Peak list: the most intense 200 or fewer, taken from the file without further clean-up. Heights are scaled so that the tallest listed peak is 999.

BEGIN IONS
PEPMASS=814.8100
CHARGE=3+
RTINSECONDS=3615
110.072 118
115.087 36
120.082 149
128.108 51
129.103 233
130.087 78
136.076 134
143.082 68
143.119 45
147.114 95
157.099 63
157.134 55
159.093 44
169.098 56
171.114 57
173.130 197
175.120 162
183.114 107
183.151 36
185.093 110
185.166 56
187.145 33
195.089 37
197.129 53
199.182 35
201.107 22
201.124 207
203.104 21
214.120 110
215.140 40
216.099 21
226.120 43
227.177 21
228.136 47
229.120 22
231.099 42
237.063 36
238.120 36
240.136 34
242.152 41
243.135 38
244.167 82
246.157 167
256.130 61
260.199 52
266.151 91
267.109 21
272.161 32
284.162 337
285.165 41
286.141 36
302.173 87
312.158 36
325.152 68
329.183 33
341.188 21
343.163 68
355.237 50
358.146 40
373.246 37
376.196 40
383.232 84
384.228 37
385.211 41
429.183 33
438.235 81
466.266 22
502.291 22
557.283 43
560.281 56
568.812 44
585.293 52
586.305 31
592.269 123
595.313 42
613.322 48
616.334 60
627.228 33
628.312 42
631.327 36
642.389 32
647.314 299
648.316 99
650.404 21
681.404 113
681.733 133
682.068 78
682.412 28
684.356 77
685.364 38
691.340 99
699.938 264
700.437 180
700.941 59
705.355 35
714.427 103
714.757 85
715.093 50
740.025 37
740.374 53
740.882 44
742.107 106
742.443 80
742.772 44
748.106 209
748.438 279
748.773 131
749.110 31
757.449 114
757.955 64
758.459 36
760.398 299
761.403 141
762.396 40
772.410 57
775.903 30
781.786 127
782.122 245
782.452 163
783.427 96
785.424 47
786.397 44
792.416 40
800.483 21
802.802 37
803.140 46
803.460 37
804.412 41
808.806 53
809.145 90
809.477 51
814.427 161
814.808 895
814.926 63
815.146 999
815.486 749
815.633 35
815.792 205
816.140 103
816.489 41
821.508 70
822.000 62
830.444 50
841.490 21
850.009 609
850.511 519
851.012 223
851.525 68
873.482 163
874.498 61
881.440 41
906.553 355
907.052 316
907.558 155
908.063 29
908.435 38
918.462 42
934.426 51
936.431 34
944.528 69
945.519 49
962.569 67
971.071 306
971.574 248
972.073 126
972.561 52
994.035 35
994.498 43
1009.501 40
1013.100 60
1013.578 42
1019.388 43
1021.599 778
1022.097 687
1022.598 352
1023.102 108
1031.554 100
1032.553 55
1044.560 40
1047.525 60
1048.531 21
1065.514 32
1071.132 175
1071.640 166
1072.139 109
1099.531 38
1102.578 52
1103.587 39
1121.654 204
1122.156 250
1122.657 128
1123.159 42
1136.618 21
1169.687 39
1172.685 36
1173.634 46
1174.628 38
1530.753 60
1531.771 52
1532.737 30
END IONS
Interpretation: VTTVTEIGKDVIGLRISPLQFR, high, 90%
Error: +3.1 ppm
Share of listed intensity explained: 62%
Bonds covered: 11 of 21
From protein: Coatomer subunit alpha (COPA, P53621)
Residues: 1203-1224
Taxon: Homo sapiens
Observed mass: 2441.408 Da
Order not fixed by the main ion series: G8-K9, I12-F21
Marked peaks:
175.12	y1
650.40	y11^2
699.94	y12^2
757.45	y13^2
850.01	y15^2
906.55	y16^2
971.07	y17^2
1021.60	y18^2
1071.13	y19^2
714.43	y19^3
1121.65	y20^2
748.11	y20^3
781.79	y21^3
201.12	b2
302.17	b3
502.29	b5
631.33	b6
1044.56	b10
1169.69	y10-NH3
841.49	y15-NH3^2
962.57	y17-NH3^2
183.11	b2-H2O
284.16	b3-H2O
383.23	b4-H2O
613.32	b6-H2O
783.43	b8-H2O
173.13	a2
808.81	parent-H2O^3
809.15	parent-NH3^3
814.81	parent^3
143.12	internal IG-CO
157.10	internal SP-CO
171.11	internal IG
185.09	internal SP
203.10	internal TT
215.14	internal EI-CO
231.10	internal TE
242.15	internal LQ
243.14	internal EI
385.21	internal DVIG
120.08	F immonium
285.17	b3-H2O+i
700.44	y12^2+i
700.94	y12^2+2i
714.76	y19^3+i
715.09	y19^3+2i
748.44	y20^3+i
748.77	y20^3+2i
749.11	y20^3+3i
757.96	y13^2+i
758.46	y13^2+2i
782.12	y21^3+i
782.45	y21^3+2i
809.48	parent-NH3^3+i
815.15	parent^3+i
815.49	parent^3+2i
850.51	y15^2+i
851.01	y15^2+2i
907.05	y16^2+i
907.56	y16^2+2i
908.06	y16^2+3i
971.57	y17^2+i
972.07	y17^2+2i
1022.10	y18^2+i
1022.60	y18^2+2i
1023.10	y18^2+3i
1071.64	y19^2+i
1072.14	y19^2+2i
1122.16	y20^2+i
1122.66	y20^2+2i
1123.16	y20^2+3i

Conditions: Derived from Homo sapiens. Peptides were generated by digestion with trypsin. How were the ions fragmented? By HCD.